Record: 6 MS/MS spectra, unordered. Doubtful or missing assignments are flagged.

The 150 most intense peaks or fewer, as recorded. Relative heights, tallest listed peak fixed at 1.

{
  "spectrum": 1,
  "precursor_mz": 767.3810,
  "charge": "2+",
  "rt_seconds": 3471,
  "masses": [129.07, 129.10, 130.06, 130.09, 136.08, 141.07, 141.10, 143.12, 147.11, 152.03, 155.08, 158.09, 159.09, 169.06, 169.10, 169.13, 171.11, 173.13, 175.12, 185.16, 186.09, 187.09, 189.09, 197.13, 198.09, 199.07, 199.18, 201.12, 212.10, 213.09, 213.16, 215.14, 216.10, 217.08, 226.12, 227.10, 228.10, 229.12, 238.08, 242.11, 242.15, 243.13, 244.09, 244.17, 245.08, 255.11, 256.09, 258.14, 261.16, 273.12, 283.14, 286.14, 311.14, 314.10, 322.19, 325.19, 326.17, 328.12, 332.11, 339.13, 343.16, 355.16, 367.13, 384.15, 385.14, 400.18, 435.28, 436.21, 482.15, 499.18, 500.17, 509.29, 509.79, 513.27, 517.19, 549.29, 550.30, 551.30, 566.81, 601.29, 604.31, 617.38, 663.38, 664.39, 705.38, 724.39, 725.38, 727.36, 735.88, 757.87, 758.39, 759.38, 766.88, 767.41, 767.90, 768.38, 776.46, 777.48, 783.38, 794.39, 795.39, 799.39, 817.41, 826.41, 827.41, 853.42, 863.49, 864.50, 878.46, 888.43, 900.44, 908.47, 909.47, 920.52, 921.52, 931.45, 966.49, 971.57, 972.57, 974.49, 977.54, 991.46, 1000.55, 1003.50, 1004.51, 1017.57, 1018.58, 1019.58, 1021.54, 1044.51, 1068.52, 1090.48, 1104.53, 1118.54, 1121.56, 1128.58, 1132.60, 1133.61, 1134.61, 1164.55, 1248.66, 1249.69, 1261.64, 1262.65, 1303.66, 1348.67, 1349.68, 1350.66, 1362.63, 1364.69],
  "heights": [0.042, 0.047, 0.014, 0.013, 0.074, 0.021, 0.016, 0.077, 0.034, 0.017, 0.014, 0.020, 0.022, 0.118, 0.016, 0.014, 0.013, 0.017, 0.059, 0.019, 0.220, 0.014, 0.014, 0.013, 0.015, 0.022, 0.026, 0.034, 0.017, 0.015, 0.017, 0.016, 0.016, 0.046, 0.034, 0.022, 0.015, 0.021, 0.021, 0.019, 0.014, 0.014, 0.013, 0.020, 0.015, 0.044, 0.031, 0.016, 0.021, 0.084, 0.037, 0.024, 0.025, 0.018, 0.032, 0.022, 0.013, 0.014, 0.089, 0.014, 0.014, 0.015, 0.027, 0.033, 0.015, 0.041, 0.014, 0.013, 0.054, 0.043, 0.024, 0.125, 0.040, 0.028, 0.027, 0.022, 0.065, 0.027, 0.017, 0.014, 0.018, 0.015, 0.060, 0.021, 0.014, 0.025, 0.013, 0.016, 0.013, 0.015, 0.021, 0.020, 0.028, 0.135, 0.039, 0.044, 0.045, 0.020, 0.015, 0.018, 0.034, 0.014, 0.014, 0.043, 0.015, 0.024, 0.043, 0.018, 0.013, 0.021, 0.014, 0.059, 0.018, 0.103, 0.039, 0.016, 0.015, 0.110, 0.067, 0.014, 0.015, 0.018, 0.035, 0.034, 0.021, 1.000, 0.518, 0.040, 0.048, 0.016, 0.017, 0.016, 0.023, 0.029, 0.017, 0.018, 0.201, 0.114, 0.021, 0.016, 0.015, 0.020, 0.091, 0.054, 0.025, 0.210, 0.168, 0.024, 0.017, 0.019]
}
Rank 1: GQSEDPGSLLS(+27.99)LFR 0.90
Matched intensity: 64%; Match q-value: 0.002; Taxon: Homo sapiens
Fragment annotation:
y1 175.12
y2 322.19
y3 435.28
y4 550.30
y5 663.38
y6 776.46
y7 863.49
y8 920.52
y9 1017.57
y9++ 509.29
y10 1132.60
y10++ 566.81
y11 1261.64
y12 1348.67
b2 186.09
b3 273.12
b5 517.19
y9-NH3 1000.55
b2-NH3 169.06
b3-H2O 255.11
b3-NH3 256.09
b4-H2O 384.15
b4-NH3 385.14
b5-H2O 499.18
b5-NH3 500.17
a2 158.09
int PG 155.08
int SL-CO 173.13
int SE-CO 189.09
int QS-H2O 198.09
int SE-H2O 199.07
int SL 201.12
int DP 213.09
int QS 216.10
int SE 217.08
int LS(+27.99) 229.12
int PGS 242.11
int ED 245.08
int GSL 258.14
int LF 261.16
int SED-H2O 314.10
int SED 332.11
b2 isotope 187.09
y9++ isotope 509.79
y4 isotope 551.30
y5 isotope 664.39
y7 isotope 864.50
y8 isotope 921.52
y9 isotope 1018.58
y9 2nd isotope 1019.58
y10 isotope 1133.61
y10 2nd isotope 1134.61
y11 isotope 1262.65
y12 isotope 1349.68

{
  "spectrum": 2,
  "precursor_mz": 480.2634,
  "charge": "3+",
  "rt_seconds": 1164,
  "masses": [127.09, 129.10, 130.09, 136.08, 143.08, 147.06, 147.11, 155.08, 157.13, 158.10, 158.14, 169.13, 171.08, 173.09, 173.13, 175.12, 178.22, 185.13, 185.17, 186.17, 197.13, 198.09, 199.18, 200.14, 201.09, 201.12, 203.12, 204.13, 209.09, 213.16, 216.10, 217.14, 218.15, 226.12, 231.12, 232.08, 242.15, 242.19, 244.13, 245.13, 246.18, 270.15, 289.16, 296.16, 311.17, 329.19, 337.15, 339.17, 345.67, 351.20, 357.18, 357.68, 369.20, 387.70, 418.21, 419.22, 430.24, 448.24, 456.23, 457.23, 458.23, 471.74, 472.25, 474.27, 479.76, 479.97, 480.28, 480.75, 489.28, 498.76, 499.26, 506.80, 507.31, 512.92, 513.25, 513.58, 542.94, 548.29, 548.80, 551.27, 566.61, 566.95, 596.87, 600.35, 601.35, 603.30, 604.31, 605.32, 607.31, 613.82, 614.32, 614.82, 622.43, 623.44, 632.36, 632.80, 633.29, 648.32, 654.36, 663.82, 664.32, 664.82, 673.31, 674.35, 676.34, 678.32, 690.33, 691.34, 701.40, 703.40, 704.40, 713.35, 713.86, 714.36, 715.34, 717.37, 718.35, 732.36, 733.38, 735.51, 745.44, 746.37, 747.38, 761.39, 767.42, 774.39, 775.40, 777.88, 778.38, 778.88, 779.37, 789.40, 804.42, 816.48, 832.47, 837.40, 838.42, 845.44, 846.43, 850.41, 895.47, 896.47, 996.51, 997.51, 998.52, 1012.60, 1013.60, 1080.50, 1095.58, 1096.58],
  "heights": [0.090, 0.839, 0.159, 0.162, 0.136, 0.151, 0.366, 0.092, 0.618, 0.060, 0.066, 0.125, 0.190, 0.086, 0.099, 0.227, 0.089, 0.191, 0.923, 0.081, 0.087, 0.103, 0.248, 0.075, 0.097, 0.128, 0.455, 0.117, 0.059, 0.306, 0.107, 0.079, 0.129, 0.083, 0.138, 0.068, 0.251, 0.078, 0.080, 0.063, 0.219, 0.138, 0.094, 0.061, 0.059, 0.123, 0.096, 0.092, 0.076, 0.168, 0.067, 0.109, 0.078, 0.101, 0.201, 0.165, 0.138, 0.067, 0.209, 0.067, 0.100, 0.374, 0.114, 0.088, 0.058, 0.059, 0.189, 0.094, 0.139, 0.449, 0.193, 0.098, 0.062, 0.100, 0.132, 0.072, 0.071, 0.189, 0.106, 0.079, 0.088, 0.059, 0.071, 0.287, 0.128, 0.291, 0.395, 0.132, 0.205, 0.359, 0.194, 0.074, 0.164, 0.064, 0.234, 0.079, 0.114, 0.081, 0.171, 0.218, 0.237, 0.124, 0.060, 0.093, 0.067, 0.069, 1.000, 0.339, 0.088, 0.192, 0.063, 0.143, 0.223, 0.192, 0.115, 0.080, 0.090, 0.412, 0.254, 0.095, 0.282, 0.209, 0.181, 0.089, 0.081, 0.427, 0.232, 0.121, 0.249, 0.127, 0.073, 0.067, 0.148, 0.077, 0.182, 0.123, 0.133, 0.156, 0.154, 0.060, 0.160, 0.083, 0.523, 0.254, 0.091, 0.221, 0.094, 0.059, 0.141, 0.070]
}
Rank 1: VIMVTGDH(+57.02)PITAK 0.50; or VIMVTGD(+57.02)HPITAK 0.25; or something unlisted 0.25
Fragment annotation (top candidate):
y1 147.11
y2 218.15
y8 895.47
y8++ 448.24
y9 996.51
y9++ 498.76
y10 1095.58
y10++ 548.29
y11++ 613.82
b2 213.16
y1-H2O 129.10
y1-NH3 130.09
y2-H2O 200.14
y2-NH3 201.12
a2 185.17
a2 isotope 186.17
y9++ isotope 499.26
y10++ isotope 548.80
y11++ isotope 614.32
y11++ 2nd isotope 614.82
y8 isotope 896.47
y9 isotope 997.51
y9 2nd isotope 998.52
y10 isotope 1096.58

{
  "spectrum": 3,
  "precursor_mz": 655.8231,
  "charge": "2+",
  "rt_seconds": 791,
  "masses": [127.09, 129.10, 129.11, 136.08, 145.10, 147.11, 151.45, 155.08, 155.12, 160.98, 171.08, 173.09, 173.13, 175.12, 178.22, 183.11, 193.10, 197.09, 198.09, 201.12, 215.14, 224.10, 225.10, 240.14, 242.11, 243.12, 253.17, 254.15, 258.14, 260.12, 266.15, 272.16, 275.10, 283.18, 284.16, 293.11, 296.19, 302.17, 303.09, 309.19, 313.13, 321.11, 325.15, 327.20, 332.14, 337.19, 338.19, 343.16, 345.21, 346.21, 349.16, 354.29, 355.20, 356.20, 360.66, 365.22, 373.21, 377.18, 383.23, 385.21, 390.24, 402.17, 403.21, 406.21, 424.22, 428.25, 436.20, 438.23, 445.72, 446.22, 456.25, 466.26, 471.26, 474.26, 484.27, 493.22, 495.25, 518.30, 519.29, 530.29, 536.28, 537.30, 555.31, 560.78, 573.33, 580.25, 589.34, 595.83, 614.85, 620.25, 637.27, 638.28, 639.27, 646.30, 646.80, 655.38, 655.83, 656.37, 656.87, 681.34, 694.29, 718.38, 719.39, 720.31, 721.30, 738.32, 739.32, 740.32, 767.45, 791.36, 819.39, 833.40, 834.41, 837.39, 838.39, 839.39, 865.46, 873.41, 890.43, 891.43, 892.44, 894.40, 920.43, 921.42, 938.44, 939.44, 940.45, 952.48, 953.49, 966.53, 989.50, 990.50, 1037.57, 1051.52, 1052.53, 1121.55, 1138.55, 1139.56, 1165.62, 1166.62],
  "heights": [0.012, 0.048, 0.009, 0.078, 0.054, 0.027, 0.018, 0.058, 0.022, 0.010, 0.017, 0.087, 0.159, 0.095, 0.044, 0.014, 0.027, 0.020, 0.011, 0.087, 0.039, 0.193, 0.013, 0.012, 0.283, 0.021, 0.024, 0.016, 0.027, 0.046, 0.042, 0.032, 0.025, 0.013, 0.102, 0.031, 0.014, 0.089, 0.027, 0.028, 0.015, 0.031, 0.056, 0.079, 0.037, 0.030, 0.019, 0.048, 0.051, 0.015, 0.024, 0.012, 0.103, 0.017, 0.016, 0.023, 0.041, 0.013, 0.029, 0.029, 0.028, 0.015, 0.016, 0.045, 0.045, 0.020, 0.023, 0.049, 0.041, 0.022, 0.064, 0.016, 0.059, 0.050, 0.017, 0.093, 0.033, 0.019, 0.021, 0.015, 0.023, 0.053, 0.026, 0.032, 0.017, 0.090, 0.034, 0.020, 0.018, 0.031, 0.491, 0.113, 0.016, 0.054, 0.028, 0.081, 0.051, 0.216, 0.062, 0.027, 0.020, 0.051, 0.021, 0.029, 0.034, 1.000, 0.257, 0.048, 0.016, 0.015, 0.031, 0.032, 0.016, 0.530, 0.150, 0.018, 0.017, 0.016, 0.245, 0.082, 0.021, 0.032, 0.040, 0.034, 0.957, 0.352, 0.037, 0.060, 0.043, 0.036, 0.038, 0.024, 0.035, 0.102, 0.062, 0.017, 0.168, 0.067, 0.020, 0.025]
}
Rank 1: ATSITVTGSGSC(+71.04)R 0.90
Matched intensity: 66%; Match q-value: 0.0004; Taxon: Homo sapiens
Fragment annotation:
y1 175.12
y2 349.16
y3 436.20
y4 493.22
y5 580.25
y6 637.27
y7 738.32
y8 837.39
y9 938.44
y10 1051.52
y11 1138.55
b2 173.09
b3 260.12
b4 373.21
b5 474.26
b6 573.33
y2-NH3 332.14
y6-NH3 620.25
y7-H2O 720.31
y7-NH3 721.30
y7-H2O++ 360.66
y9-H2O 920.43
y11-H2O++ 560.78
b2-H2O 155.08
b3-H2O 242.11
b4-H2O 355.20
b5-H2O 456.25
b6-H2O 555.31
a2 145.10
a4 345.21
int SI-CO 173.13
int SI-H2O 183.11
int SI 201.12
int IT 215.14
int VTG-H2O 240.14
int VTG 258.14
int TSI-H2O 284.16
int TSI 302.17
b3-H2O isotope 243.12
b4-H2O isotope 356.20
y6 isotope 638.28
y7 isotope 739.32
y7 2nd isotope 740.32
y8 isotope 838.39
y9 isotope 939.44
y9 2nd isotope 940.45
y10 isotope 1052.53
y11 isotope 1139.56

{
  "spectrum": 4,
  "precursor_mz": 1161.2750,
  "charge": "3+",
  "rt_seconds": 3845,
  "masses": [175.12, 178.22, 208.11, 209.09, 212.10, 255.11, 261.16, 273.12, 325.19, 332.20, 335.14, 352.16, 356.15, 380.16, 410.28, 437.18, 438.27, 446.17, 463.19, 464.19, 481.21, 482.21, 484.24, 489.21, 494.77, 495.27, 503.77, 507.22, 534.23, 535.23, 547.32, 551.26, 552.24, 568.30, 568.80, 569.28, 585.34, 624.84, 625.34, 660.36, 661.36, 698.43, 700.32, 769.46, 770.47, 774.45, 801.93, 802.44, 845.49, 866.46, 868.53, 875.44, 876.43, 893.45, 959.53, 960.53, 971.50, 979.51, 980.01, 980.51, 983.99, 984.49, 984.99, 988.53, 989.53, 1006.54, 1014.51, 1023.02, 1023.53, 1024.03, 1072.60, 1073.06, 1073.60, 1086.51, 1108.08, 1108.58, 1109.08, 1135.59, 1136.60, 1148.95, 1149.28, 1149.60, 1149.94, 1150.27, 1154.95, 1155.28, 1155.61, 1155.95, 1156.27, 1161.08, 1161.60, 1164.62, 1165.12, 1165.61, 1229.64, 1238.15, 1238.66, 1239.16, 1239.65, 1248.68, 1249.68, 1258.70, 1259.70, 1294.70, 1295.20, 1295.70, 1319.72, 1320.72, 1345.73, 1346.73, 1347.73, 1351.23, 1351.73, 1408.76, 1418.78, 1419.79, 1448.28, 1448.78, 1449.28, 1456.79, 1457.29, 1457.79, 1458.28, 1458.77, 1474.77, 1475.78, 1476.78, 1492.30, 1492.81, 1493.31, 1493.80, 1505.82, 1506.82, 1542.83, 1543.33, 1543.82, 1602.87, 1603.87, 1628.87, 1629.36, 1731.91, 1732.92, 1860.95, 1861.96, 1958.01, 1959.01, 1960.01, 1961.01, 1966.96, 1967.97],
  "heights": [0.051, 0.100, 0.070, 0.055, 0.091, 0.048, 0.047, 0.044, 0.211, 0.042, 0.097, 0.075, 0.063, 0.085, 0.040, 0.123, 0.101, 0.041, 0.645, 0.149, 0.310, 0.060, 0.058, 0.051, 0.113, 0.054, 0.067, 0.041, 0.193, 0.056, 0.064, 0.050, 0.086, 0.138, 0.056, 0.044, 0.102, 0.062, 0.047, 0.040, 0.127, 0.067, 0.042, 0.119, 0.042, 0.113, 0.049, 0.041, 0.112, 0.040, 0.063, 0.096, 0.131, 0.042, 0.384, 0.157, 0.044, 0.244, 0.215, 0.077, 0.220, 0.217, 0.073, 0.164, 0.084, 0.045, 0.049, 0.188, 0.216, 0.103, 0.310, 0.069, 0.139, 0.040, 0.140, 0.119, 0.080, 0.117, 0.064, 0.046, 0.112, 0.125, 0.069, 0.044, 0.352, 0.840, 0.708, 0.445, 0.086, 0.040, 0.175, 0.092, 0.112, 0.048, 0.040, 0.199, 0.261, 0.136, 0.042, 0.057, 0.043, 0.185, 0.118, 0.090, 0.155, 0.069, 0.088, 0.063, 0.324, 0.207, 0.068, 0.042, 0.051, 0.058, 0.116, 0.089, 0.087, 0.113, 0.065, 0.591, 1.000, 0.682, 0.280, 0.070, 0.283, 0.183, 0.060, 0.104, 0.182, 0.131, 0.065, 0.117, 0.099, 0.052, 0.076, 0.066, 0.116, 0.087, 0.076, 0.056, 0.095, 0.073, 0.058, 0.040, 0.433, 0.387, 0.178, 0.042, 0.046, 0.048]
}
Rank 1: QPGNTAPNLIFLAVSPEEKESWINALNSAITR via the M+1 peak 0.99
Matched intensity: 80%; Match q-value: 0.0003; Taxon: Homo sapiens
Fragment annotation:
y1 175.12
y5 547.32
y6 661.36
y7 774.45
y8 845.49
y9 959.53
y10 1072.60
y11 1258.70
y12 1345.73
y13 1474.77
y14 1602.87
y14++ 801.93
y15 1731.91
y15++ 866.46
y16 1860.95
y17 1958.01
y17++ 979.51
y18++ 1023.02
y20++ 1108.08
y21++ 1164.62
y22++ 1238.15
y23++ 1294.70
y24++ 1351.23
y26++ 1456.79
y27++ 1492.30
y28++ 1542.83
b9 893.45
b10 1006.54
y18-NH3++ 1014.51
y22-NH3++ 1229.64
y26-NH3++ 1448.28
b2-H2O 208.11
b2-NH3 209.09
b4-NH3 380.16
b5-NH3 481.21
b6-H2O 551.26
b6-NH3 552.24
b9-H2O 875.44
b9-NH3 876.43
b10-H2O 988.53
b11-H2O 1135.59
b12-H2O 1248.68
b13-H2O 1319.72
b14-H2O 1418.78
b15-H2O 1505.82
parent-H2O+++ 1154.95
parent-NH3+++ 1155.28
int PN 212.10
int GNT-H2O 255.11
int IF 261.16
int GNT 273.12
int PNL 325.19
int FLA 332.20
int PEE 356.15
int PNLI 438.27
int PEEK 484.24
int PNLIF 585.34
int PNLIFL 698.43
int PEEKES 700.32
b5-NH3 isotope 482.21
y14++ isotope 802.44
y9 isotope 960.53
y17++ isotope 980.01
y17++ 2nd isotope 980.51
b10-H2O isotope 989.53
y18++ isotope 1023.53
y18++ 2nd isotope 1024.03
y10 isotope 1073.60
y20++ isotope 1108.58
y20++ 2nd isotope 1109.08
b11-H2O isotope 1136.60
parent-NH3+++ isotope 1155.61
parent-NH3+++ 2nd isotope 1155.95
y21++ isotope 1165.12
y21++ 2nd isotope 1165.61
y22++ isotope 1238.66
y22++ 2nd isotope 1239.16
y22++ 3rd isotope 1239.65
b12-H2O isotope 1249.68
y11 isotope 1259.70
y23++ isotope 1295.20
y23++ 2nd isotope 1295.70
b13-H2O isotope 1320.72
y12 isotope 1346.73
y12 2nd isotope 1347.73
y24++ isotope 1351.73
b14-H2O isotope 1419.79
y26-NH3++ isotope 1448.78
y26-NH3++ 2nd isotope 1449.28
y26++ isotope 1457.29
y26++ 2nd isotope 1457.79
y26++ 3rd isotope 1458.28
y13 isotope 1475.78
y13 2nd isotope 1476.78
y27++ isotope 1492.81
y27++ 2nd isotope 1493.31
y27++ 3rd isotope 1493.80
b15-H2O isotope 1506.82
y28++ isotope 1543.33
y28++ 2nd isotope 1543.82
y14 isotope 1603.87
y15 isotope 1732.92
y16 isotope 1861.96
y17 isotope 1959.01
y17 2nd isotope 1960.01
y17 3rd isotope 1961.01

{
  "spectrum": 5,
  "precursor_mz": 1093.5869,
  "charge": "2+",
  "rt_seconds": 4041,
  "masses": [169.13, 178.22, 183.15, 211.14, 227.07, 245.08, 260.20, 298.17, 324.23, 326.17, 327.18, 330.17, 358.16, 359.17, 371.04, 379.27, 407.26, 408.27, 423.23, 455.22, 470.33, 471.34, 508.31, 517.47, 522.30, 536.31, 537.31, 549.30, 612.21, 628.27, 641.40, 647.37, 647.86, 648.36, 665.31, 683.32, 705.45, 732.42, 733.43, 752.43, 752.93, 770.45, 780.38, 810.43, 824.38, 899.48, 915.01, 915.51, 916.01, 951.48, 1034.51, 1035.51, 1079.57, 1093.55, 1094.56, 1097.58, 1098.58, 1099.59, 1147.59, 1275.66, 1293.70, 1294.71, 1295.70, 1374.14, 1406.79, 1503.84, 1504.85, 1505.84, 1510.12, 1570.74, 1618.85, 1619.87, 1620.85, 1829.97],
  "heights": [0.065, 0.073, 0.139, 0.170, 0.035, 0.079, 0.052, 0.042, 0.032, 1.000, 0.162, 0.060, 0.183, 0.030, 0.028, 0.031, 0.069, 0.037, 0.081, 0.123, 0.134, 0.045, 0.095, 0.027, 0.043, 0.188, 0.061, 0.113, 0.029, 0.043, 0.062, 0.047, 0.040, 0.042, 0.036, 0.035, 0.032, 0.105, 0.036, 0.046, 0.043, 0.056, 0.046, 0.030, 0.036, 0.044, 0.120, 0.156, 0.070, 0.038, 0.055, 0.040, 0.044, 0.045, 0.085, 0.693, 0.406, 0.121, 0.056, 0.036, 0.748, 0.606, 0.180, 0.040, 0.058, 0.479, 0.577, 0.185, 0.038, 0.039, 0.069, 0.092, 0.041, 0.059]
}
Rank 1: (+27.99)-SELPLDPLPVPTEEGNPLLK 0.75; or S(+27.99)ELPLDPLPVPTEEGNPLLK 0.10
Taxon: Homo sapiens
Fragment annotation (top candidate):
y2 260.20
y4 470.33
y6 641.40
y7 770.45
y8 899.48
y10 1097.58
y10++ 549.30
y12 1293.70
y12++ 647.37
y13 1406.79
y14 1503.84
y14++ 752.43
y15 1618.85
y17++ 915.01
b2 245.08
b3 358.16
b4 455.22
b6 683.32
b7 780.38
y10-H2O 1079.57
b2-H2O 227.07
b6-H2O 665.31
a3 330.17
int LP-CO 183.15
int LP 211.14
int VPT 298.17
int LPL 324.23
int PLD 326.17
int PLPV 407.26
int PLDP 423.23
int PLDPL 536.31
int PLD isotope 327.18
b3 isotope 359.17
int PLPV isotope 408.27
y4 isotope 471.34
int PLDPL isotope 537.31
y14++ isotope 752.93
y17++ isotope 915.51
y17++ 2nd isotope 916.01
y10 isotope 1098.58
y10 2nd isotope 1099.59
y12 isotope 1294.71
y12 2nd isotope 1295.70
y14 isotope 1504.85
y14 2nd isotope 1505.84
y15 isotope 1619.87

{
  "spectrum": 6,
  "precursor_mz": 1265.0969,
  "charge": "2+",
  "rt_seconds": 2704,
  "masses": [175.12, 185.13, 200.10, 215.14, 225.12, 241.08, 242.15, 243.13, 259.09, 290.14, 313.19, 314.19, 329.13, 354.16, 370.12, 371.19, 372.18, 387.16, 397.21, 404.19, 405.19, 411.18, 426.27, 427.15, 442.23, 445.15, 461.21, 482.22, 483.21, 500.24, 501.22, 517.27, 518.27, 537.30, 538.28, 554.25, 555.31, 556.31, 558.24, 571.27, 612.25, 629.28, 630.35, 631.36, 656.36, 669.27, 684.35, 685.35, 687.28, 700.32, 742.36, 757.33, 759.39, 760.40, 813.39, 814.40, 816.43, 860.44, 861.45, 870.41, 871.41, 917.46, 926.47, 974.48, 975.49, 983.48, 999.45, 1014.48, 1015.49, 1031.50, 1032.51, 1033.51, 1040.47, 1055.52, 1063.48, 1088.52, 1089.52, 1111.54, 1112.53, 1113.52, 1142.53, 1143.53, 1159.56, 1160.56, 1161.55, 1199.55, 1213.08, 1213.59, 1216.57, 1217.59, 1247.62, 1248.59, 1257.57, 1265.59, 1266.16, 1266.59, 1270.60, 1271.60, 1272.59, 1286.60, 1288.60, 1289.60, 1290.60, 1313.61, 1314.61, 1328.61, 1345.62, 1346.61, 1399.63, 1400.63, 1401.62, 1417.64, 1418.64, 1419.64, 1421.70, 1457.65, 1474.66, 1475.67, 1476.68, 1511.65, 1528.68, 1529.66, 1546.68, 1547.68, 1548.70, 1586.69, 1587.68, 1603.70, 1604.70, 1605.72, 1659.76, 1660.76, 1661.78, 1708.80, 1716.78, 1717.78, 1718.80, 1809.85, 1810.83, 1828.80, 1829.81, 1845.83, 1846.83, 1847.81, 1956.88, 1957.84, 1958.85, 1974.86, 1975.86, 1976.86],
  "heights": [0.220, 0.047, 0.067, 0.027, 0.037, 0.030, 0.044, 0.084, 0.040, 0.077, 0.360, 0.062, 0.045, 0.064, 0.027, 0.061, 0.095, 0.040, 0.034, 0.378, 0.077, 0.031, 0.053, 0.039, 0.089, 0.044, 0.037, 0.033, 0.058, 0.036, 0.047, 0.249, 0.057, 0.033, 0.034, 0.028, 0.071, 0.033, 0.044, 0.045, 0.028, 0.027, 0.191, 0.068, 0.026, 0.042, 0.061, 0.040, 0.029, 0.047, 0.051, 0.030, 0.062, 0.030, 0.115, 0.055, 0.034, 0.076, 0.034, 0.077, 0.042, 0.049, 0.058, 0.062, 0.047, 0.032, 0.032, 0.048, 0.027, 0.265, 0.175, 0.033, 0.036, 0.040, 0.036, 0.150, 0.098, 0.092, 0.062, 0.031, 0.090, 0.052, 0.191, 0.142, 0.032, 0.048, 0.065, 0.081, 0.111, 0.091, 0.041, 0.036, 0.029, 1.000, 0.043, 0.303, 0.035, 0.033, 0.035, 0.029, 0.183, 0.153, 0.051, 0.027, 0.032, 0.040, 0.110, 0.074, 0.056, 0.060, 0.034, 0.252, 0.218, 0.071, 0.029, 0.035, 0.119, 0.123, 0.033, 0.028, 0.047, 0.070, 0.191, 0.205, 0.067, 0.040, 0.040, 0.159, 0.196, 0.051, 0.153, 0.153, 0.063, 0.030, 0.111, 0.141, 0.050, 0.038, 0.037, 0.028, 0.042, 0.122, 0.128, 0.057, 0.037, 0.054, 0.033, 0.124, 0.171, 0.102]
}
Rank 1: IAQLEEELE(+57.02)EEQGNTELINDR 0.25; or IAQLEEE(+57.02)LEEEQGNTELINDR 0.20; or IAQLEEELEE(+57.02)EQGNTELINDR 0.20; or IAQLEEELEEE(+57.02)QGNTELINDR 0.10; or something unlisted 0.25
Fragment annotation (top candidate):
y1 175.12
y2 290.14
y3 404.19
y4 517.27
y5 630.35
y6 759.39
y7 860.44
y8 974.48
y9 1031.50
y10 1159.56
y11 1288.60
y12 1417.64
y13 1603.70
y14 1716.78
y15 1845.83
y16 1974.86
b2 185.13
b3 313.19
b4 426.27
b5 555.31
b6 684.35
b7 813.39
b8 926.47
y3-NH3 387.16
y4-NH3 500.24
y6-NH3 742.36
y9-NH3 1014.48
y10-NH3 1142.53
y10-H2O++ 571.27
y11-H2O 1270.60
y12-H2O 1399.63
y12-NH3 1400.63
y12-H2O++ 700.32
y13-NH3 1586.69
y15-NH3 1828.80
y16-H2O 1956.88
y16-NH3 1957.84
y20-H2O++ 1199.55
b5-H2O 537.30
b5-NH3 538.28
int AQ 200.10
int LE-CO 215.14
int LE-H2O 225.12
int EE-H2O 241.08
int QL 242.15
int LE 243.13
int EE 259.09
int LEE-H2O 354.16
int QLE 371.19
int LEE 372.18
int AQLE 442.23
int E(+57.02)EE 445.15
b3 isotope 314.19
y3 isotope 405.19
y4 isotope 518.27
b5 isotope 556.31
y5 isotope 631.36
y6 isotope 760.40
b7 isotope 814.40
y8 isotope 975.49
y9 isotope 1032.51
y9 2nd isotope 1033.51
y10-NH3 isotope 1143.53
y10 isotope 1160.56
y11-H2O isotope 1271.60
y11-H2O 2nd isotope 1272.59
y11 isotope 1289.60
y11 2nd isotope 1290.60
y12-NH3 isotope 1401.62
y12 isotope 1418.64
y12 2nd isotope 1419.64
y13 isotope 1604.70
y14 isotope 1717.78
y14 2nd isotope 1718.80
y15-NH3 isotope 1829.81
y15 isotope 1846.83
y16-NH3 isotope 1958.85
y16 isotope 1975.86
y16 2nd isotope 1976.86

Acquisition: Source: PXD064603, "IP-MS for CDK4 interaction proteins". Species of origin: Homo sapiens. Recorded for this sample: strain: HEK-293T; material: cells; genotype: Flag empty vector; treatment: anti-Flag immunoprecipitation; time: 48 h after transfection; extract: Flag M2-agarose pull-down, SDS-PAGE. Cleavage enzyme: trypsin. Spectra were acquired by HCD fragmentation; the instrument was Orbitrap Fusion Lumos.